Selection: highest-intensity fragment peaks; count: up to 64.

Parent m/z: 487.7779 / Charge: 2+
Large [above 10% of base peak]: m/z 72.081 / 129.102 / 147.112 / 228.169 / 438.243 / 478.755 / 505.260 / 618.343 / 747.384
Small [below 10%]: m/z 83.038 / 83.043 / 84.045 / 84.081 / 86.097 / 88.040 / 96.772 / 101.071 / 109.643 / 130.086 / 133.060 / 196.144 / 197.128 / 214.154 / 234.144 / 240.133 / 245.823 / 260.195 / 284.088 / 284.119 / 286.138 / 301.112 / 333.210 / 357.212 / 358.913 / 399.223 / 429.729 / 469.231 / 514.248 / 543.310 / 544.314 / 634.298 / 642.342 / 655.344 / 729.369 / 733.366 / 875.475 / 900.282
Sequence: VKELGDVSK - 0.99
Modifications: none; Monoisotopic mass: 973.5444 Da; Cleavages seen: 7 of 8; Precursor neutral mass: 973.541 Da
Assignments: 147.112 y1, 234.144 y2, 333.210 y3, 505.260 y5, 618.343 y6, 747.384 y7, 875.475 y8, 438.243 y8++, 228.169 b2, 357.212 b3, 642.342 b6, 129.102 y1-H2O, 130.086 y1-NH3, 729.369 y7-H2O, 429.729 y8-NH3++, 286.138 internal LGD, 72.081 immonium V, 84.045 immonium E-H2O, 84.081 immonium K-NH3, 86.097 immonium L/I, 88.040 immonium D

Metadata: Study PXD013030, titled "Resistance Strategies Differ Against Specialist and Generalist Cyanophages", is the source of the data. The sample: organism: Synechococcus; treatment: cyanophage infection. Cleaved with trypsin. Fragmentation: HCD; instrument: Q Exactive.